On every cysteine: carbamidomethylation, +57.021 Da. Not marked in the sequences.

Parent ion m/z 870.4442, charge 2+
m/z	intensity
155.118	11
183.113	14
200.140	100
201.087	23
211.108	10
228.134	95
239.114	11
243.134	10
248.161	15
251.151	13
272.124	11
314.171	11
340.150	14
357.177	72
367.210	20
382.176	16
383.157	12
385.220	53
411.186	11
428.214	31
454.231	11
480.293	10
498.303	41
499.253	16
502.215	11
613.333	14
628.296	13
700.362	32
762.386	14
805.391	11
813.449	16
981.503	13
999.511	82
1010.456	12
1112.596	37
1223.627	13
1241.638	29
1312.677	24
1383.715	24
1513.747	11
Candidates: {"NLEAAELGEISDIHTK": 0.99}
Calculated monoisotopic mass: 1738.8737 Da
Matched intensity: 88%
Bond coverage: 12 of 15
Order not shown by the fragments: N1-L2, G8-E9, T15-K16
Annotation: 200.140 a2, 228.134 b2, 999.511 y9, 357.177 b3, 385.220 y3, 498.303 y4, 1112.596 y10, 700.362 y6, 428.214 b4, 1241.638 y11, 1383.715 y13, 1312.677 y12, 201.087 int. EA, 367.210 y3-H2O, 813.449 y7, 499.253 b5, 248.161 y2, 340.150 b3-NH3, 613.333 y5, 628.296 b6, 1223.627 y11-H2O, 981.503 y9-H2O, 251.151 int. IH, 239.114 int. HT, 314.171 int. LEA, 411.186 b4-NH3, 272.124 int. EAA, 480.293 y4-H2O, 243.134 int. LE, 211.108 b2-NH3

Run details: Organism(s): Homo sapiens. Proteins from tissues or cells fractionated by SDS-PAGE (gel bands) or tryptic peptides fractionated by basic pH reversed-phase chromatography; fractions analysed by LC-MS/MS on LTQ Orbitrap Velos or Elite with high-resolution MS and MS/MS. Experimental condition: clinical group: histologically normal; time: adult; material: monocytes; extract: basic reversed-phase peptide fractionation; method: basic reversed-phase fractionation, LTQ Orbitrap Elite; fraction: 21. Which fragmentation method? HCD.